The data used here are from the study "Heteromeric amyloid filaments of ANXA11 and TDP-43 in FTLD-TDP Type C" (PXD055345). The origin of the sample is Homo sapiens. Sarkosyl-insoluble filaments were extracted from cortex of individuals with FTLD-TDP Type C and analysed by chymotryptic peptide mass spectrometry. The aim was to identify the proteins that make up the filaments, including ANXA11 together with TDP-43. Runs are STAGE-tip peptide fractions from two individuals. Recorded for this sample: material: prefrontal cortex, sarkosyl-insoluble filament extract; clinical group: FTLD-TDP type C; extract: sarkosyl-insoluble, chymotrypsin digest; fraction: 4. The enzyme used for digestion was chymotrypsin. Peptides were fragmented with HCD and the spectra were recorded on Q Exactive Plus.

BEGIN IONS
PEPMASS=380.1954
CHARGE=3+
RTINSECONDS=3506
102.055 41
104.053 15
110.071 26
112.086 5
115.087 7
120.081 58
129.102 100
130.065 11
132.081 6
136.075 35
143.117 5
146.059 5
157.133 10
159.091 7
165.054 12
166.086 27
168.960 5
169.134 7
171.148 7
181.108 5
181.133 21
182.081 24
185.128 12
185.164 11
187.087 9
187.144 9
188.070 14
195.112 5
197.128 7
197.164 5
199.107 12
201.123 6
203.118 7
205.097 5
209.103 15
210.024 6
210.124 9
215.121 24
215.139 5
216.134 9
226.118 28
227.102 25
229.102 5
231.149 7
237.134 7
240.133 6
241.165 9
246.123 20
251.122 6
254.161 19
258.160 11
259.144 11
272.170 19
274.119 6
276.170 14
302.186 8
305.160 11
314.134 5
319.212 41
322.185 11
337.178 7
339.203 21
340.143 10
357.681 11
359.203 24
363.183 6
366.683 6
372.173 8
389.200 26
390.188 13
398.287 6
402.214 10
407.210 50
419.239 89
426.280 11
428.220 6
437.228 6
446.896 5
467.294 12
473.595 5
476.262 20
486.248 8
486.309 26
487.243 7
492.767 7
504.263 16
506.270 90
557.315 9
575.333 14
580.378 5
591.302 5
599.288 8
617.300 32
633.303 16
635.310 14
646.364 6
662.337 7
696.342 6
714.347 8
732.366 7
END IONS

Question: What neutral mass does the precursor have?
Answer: Result 1137.564 Da; calc: (m/z − 1.00728) × 3.

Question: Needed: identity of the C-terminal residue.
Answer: That is phenylalanine (F).

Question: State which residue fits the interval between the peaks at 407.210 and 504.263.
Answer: The residue mass of proline (P) is 97.053, which matches the gap of 97.053.

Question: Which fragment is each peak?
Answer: 166.086 [y1 +F], 322.185 [y2 +R], 419.239 [y3 +P], 210.124 [y3^2+], 506.270 [y4 +S], 635.310 [y5 +E], 732.366 [y6 +P], 366.683 [y6^2+], 276.170 [b2 +KF], 407.210 [b3 +M], 504.263 [b4 +P], 633.303 [b5 +E], 487.243 [b8^2+ +SPR], 305.160 [y2-NH3], 402.214 [y3-NH3], 617.300 [y5-H2O], 714.347 [y6-H2O], 357.681 [y6-H2O^2+], 258.160 [b2-H2O], 259.144 [b2-NH3], 389.200 [b3-H2O], 390.188 [b3-NH3], 486.248 [b4-H2O], 314.134 [PES internal], 102.055 [E immonium], 104.053 [M immonium], 112.086 [R-NH3 immonium], 120.081 [F immonium]

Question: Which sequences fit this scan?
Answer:
- KFMPESPRF (0.99)

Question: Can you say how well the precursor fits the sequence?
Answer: Theoretical m/z = 380.1953, thus error = +0.2 ppm.

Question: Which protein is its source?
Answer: Synaptic vesicle glycoprotein 2B (SV2B, Q7L1I2), residues 295 to 303.

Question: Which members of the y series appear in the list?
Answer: y1, y2, y3, y4, y5 and y6.

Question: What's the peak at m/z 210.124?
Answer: m/z 210.124 corresponds to y3^2+, i.e. the last 3 residues (PRF), charge 2+.